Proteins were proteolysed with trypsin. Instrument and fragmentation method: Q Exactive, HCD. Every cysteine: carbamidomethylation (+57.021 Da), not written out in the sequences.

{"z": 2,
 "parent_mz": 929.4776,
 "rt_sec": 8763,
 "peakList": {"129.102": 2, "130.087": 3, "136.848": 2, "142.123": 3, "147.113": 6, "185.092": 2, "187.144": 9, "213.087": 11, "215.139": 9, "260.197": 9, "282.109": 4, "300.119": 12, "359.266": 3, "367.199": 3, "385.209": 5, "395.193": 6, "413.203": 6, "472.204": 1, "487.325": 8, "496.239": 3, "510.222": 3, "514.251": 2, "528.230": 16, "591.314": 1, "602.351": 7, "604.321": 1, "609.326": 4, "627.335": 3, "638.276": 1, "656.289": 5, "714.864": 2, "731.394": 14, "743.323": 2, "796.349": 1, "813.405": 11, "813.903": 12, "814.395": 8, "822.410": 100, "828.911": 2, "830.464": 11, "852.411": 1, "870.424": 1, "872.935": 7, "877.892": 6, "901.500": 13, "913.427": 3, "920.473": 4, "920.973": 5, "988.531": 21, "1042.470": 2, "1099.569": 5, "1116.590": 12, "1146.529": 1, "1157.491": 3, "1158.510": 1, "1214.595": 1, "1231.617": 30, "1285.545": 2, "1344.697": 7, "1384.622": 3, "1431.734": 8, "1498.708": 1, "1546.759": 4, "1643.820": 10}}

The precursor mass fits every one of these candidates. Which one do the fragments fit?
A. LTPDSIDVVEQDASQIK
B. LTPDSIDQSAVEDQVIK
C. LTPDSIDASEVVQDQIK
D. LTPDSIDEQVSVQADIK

(B)

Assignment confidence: almost certain
What each peak is: 129.102 (y1-H2O) | 130.087 (y1-NH3) | 147.113 (y1) | 185.092 (PD-CO internal) | 187.144 (a2) | 213.087 (PD internal) | 215.139 (b2) | 260.197 (y2) | 282.109 (PDS-H2O internal) | 300.119 (PDS internal) | 359.266 (y3) | 413.203 (PDSI internal) | 472.204 (VEDQ internal) | 487.325 (y4) | 496.239 (b5-H2O) | 514.251 (b5) | 528.230 (PDSID internal) | 602.351 (y5) | 609.326 (b6-H2O) | 627.335 (b6) | 656.289 (PDSIDQ internal) | 731.394 (y6) | 813.405 (y15-H2O++) | 813.903 (y15-NH3++) | 822.410 (y15++) | 830.464 (y7) | 852.411 (b8-H2O) | 870.424 (b8) | 872.935 (y16++) | 901.500 (y8) | 920.473 (parent-H2O++) | 920.973 (parent-H2O++ 13C) | 988.531 (y9) | 1099.569 (y10-NH3) | 1116.590 (y10) | 1214.595 (y11-NH3) | 1231.617 (y11) | 1344.697 (y12) | 1431.734 (y13) | 1546.759 (y14) | 1643.820 (y15)